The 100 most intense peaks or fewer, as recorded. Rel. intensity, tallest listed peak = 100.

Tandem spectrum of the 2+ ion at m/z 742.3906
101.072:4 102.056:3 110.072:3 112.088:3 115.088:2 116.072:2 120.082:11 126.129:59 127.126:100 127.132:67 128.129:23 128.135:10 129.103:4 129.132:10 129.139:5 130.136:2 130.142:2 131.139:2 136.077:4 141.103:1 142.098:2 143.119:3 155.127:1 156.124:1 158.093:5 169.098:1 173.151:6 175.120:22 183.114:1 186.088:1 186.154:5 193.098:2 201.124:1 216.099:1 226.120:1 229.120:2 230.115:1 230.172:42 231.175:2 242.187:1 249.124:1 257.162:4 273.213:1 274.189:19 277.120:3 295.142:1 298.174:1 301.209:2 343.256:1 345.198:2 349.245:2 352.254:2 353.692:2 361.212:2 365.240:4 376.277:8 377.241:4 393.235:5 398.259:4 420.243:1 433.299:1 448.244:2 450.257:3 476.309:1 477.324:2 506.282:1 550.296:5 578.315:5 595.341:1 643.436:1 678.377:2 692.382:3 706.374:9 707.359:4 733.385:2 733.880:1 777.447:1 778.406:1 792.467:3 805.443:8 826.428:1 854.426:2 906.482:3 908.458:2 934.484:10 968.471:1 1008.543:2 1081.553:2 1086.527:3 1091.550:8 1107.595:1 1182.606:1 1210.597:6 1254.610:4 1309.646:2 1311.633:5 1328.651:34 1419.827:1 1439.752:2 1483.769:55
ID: (tmt)-YGQQVEFEVR [0.99]
Mods: a TMT 6/10/11-plex tag on the N-terminus
Elemental formula: C64[13C]4H103N16[15N]O20
Calculated mass: 1482.7670 Da
Precursor error: -0.2 ppm
Intensity explained: 76%
Bond coverage: 9 of 9
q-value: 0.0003
Residues the ladder does not order: none
Fragment annotation: {"101.072": "imm(Q)", "102.056": "imm(E)", "112.088": "imm(R-NH3)", "120.082": "imm(F)", "126.129": "reporter ion", "127.126": "reporter ion", "127.132": "reporter ion", "128.129": "reporter ion", "128.135": "reporter ion", "129.132": "reporter ion", "129.139": "reporter ion", "130.136": "reporter ion", "130.142": "reporter ion", "131.139": "reporter ion", "136.077": "imm(Y)", "158.093": "y1-NH3", "175.120": "y1", "230.172": "whole tag", "231.175": "whole tag iso1", "257.162": "y2-NH3", "274.189": "y2", "365.240": "a1", "393.235": "b1", "450.257": "b2", "550.296": "y4", "578.315": "b3", "678.377": "a4", "706.374": "b4", "733.385": "prec-H2O²⁺", "777.447": "a5", "778.406": "y6", "805.443": "b5", "934.484": "b6", "1081.553": "b7", "1091.550": "y9", "1182.606": "a8", "1210.597": "b8", "1483.769": "prec"}

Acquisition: The sample was sourced from Cupriavidus necator H16. The sample: strain: H16; material: cells. Protein digestion was performed with trypsin. MS/MS acquired on Q Exactive. The software merged each recognised isotope cluster into one peak at charge 1.